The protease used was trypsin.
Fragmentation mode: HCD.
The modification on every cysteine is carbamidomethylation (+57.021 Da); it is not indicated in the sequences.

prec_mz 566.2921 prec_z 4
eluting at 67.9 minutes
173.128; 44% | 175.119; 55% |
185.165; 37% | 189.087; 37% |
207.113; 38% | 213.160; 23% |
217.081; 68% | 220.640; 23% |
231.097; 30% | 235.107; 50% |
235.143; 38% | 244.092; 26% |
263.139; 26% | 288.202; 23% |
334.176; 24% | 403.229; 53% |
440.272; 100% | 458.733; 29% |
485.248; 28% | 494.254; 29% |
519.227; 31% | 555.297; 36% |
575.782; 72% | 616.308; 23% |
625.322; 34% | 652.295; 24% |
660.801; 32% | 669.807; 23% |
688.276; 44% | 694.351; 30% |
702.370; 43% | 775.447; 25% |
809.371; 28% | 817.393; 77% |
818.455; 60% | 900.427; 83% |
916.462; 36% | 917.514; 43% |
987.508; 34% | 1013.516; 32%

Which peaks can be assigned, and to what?
175.12 y1, 440.27 y3, 220.64 y3++, 555.30 y4, 702.37 y5, 817.39 y6, 916.46 y7, 458.73 y7++, 987.51 y8, 494.25 y8++, 575.78 y9++, 625.32 y10++, 213.16 b2, 900.43 b8, 1013.52 b9, 485.25 y8-H2O++, 616.31 y10-H2O++, 185.17 a2, 207.11 int(YA-CO), 235.11 int(YA), 235.14 int(VY-CO), 263.14 int(VY), 334.18 int(VYA)

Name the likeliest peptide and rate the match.
IVKDGEEEIVYAVDFN[+0.9840]HKR, probability 99%

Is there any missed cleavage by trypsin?
Missed cleavage count: 2; located after K3 and K18.

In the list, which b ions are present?
b2, b8 and b9.